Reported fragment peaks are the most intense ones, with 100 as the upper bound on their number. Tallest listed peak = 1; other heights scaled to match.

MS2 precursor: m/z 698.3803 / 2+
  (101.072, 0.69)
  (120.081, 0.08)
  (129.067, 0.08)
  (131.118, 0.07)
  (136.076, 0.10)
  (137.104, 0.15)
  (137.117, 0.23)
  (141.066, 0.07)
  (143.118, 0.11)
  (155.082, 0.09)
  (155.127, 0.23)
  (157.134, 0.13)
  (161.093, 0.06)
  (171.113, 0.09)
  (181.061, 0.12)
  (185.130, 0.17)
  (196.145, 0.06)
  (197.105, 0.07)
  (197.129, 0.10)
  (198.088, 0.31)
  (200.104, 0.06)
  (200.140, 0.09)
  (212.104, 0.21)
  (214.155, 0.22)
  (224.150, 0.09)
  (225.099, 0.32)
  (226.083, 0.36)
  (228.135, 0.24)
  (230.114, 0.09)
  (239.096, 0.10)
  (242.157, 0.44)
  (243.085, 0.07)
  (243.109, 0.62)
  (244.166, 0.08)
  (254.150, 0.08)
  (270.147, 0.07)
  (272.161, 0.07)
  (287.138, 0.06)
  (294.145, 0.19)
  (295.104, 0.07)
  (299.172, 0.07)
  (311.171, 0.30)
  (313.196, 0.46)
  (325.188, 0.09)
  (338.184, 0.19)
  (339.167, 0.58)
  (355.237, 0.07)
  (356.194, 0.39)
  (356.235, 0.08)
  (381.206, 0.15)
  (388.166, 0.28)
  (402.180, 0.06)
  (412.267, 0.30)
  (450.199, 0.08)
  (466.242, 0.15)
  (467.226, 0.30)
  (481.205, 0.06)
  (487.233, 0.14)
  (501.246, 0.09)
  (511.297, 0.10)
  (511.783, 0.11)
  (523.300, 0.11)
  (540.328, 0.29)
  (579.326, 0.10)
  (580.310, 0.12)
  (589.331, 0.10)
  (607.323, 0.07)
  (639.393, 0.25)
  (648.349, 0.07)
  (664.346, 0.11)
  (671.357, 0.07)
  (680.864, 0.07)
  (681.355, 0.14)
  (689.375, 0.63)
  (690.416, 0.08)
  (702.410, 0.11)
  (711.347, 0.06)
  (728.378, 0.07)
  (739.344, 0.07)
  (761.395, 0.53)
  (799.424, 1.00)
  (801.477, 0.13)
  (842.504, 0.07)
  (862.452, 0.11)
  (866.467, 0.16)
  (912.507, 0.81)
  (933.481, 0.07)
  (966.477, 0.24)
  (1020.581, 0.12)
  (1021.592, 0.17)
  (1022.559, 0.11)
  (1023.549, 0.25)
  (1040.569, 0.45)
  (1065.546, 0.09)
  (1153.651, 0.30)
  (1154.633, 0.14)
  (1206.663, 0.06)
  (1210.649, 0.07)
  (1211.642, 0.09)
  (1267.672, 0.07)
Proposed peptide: QNLQIC(cam)VQVASK(+8)
How sure: 65%
Alternative assignments: QNLQLC(cam)VQVASK(+8) (35%)
Measured neutral mass: 1394.746 Da
Peaks accounted for (top candidate): 155.127 (y1) | 242.157 (y2) | 313.196 (y3) | 412.267 (y4) | 540.328 (y5) | 639.393 (y6) | 799.424 (y7) | 912.507 (y8) | 1040.569 (y9) | 1153.651 (y10) | 243.109 (b2) | 356.194 (b3) | 137.117 (y1-H2O) | 224.150 (y2-H2O) | 523.300 (y5-NH3) | 1022.559 (y9-H2O) | 1023.549 (y9-NH3) | 511.783 (y9-H2O++) | 225.099 (b2-H2O) | 226.083 (b2-NH3) | 338.184 (b3-H2O) | 339.167 (b3-NH3) | 466.242 (b4-H2O) | 467.226 (b4-NH3) | 579.326 (b5-H2O) | 580.310 (b5-NH3) | 966.477 (b8-H2O) | 1065.546 (b9-H2O) | 101.072 (a1) | 689.375 (precursor-H2O++) | 143.118 (internal VA-CO) | 171.113 (internal VA) | 200.140 (internal NL-CO) | 228.135 (internal NL) | 299.172 (internal QVA) | 355.237 (internal LQI) | 388.166 (internal C(cam)VQ) | 402.180 (internal QIC(cam)) | 487.233 (internal C(cam)VQV) | 501.246 (internal QIC(cam)V)

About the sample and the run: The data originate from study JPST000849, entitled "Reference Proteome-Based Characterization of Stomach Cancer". Organism: Homo sapiens. Conditions of this sample: strain: SNU-5; material: cells; health: stomach cancer; fraction: fraction 7. Protein digestion was performed with trypsin. Spectra from Q Exactive, fragmentation method HCD.